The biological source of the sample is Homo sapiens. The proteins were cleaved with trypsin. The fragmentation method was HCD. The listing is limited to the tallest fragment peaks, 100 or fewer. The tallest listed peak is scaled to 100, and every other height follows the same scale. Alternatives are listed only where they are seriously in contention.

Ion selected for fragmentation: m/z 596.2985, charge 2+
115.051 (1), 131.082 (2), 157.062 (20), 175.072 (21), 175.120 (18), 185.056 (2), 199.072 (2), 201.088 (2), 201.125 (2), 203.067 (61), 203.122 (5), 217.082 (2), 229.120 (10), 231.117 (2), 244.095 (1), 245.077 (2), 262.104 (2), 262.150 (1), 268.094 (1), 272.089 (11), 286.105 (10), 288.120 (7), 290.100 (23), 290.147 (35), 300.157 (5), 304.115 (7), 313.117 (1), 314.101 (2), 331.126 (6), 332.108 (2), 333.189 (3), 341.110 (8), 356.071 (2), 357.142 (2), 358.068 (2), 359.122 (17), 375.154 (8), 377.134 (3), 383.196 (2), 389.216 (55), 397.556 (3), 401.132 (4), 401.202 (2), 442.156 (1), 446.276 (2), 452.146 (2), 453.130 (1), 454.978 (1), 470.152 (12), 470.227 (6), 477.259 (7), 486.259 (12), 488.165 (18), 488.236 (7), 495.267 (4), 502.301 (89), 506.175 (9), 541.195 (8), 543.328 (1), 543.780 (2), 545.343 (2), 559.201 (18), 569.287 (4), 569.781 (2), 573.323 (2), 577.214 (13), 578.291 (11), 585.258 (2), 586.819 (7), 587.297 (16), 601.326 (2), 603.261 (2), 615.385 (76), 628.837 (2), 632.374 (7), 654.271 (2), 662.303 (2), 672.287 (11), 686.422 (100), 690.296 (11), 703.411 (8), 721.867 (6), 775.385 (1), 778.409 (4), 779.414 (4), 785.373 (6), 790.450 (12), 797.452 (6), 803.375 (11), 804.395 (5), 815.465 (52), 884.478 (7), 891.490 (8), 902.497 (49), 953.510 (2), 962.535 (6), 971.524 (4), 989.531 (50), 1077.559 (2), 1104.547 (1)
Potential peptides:
1) SN[Deamidated]SSEALLVDR: firm, 99%
Elemental formula: C48H82N14O21; Calculated monoisotopic mass: 1190.5779 Da; Backbone bonds with an ion: 9 of 10; Protein: Coiled-coil domain-containing protein 120 (CCDC120, Q96HB5); Protein positions: 358-368; Species: Homo sapiens; Neutral mass: 1190.582 Da
Peak labels: y1 +R (175.120), y2 +D (290.147), y3 +V (389.216), y4 +L (502.301), y5 +L (615.385), y6 +A (686.422), y7 +E (815.465), y8 +S (902.497), y9 +S (989.531), y9++ (495.267), b2 +SN[Deamidated] (203.067), b3 +S (290.100), b4 +S (377.134), b5 +E (506.175), b6 +A (577.214), b7 +L (690.296), b8 +L (803.375), y7-H2O (797.452), y9-H2O (971.524), y9-H2O++ (486.259), y10-H2O++ (543.780), b2-H2O (185.056), b3-H2O (272.089), b4-H2O (359.122), b5-H2O (488.165), b6-H2O (559.201), b7-H2O (672.287), b8-H2O (785.373), a2 (175.072), a3 (262.104), a7 (662.303), a8 (775.385), precursor-H2O++ (587.297), internal-SE-H2O (199.072), internal-EA (201.088), internal-SE (217.082), internal-SSE-H2O (286.105), internal-SEA (288.120), internal-SSE (304.115), internal-SSEA (375.154), internal-SEAL (401.202)